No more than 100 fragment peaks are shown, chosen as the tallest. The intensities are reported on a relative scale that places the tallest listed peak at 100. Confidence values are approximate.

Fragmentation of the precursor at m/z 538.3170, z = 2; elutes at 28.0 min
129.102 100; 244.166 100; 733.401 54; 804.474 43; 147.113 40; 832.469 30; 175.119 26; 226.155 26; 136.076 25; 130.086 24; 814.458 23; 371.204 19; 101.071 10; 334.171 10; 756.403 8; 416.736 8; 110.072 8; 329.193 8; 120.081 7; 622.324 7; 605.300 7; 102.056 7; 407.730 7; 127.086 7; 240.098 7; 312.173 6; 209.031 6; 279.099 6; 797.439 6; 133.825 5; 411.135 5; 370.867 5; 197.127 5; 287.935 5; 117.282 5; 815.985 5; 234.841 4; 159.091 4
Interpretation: RVDFSKVPK
Estimated probability: 99%
PTMs: none
Precursor error: +0.8 ppm
Bond coverage: 5 of 8
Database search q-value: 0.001
Species: Homo sapiens
Matched peaks: 120.08 -> immonium F, 129.10 -> y1-H2O+, 130.09 -> y1-NH3+, 147.11 -> y1+, 197.13 -> int VP, 226.16 -> y2-H2O+, 244.17 -> y2+, 371.20 -> b3+, 407.73 -> b7-H2O++, 416.74 -> b7++, 605.30 -> b5+, 733.40 -> b6+, 804.47 -> a7+, 814.46 -> b7-H2O+, 832.47 -> b7+

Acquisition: Species of origin: Homo sapiens. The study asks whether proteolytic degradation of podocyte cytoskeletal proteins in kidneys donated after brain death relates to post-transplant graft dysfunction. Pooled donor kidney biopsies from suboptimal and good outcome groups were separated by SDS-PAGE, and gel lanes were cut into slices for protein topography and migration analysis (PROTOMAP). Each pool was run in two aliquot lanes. Digestion protease: trypsin. The instrument in this experiment was Q Exactive HF.